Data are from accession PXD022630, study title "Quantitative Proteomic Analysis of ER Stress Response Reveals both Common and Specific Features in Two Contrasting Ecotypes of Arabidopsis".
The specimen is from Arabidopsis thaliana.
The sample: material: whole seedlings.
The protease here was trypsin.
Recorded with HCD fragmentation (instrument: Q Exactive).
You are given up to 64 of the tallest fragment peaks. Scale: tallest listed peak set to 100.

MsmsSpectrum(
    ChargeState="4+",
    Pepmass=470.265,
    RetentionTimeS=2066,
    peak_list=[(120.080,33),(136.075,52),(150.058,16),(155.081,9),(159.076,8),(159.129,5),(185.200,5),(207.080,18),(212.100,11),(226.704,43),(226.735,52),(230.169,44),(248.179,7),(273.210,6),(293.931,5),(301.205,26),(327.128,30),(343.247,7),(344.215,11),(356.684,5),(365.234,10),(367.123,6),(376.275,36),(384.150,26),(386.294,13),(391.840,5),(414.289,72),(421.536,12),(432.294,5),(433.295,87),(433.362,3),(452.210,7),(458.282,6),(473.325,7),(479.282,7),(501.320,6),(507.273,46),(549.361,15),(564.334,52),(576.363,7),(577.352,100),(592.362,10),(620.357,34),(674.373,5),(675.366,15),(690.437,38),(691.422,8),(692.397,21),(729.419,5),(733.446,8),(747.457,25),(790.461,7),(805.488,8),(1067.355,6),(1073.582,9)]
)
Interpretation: (tmt)-ALYLGPNDIQMGK(tmt)
Probability: 99%
Also possible: -
PTMs: a TMT 6/10/11-plex tag on the N-terminus and a TMT 6/10/11-plex tag on K13
Formula: C79[13C]8H142N18[15N]2O23S
Calculated monoisotopic mass: 1877.0487 Da
Observed mass: 1877.031 Da
Specificity: one end was not made by the enzyme
Assignments:
| m/z | ion |
|---|---|
| 136.075 | imm Y |
| 155.081 | int GP |
| 212.100 | int PN |
| 230.169 | cleaved tag |
| 273.210 | a1 |
| 301.205 | b1 |
| 327.128 | int PND |
| 376.275 | y1 |
| 384.150 | int GPND |
| 386.294 | a2 |
| 414.289 | b2 |
| 433.295 | y2 |
| 549.361 | a3 |
| 564.334 | y3 |
| 577.352 | b3 |
| 674.373 | y4-H2O |
| 675.366 | y4-NH3 |
| 690.437 | b4 |
| 692.397 | y4 |
| 747.457 | b5 |
| 805.488 | y5 |
| 1073.582 | b8 |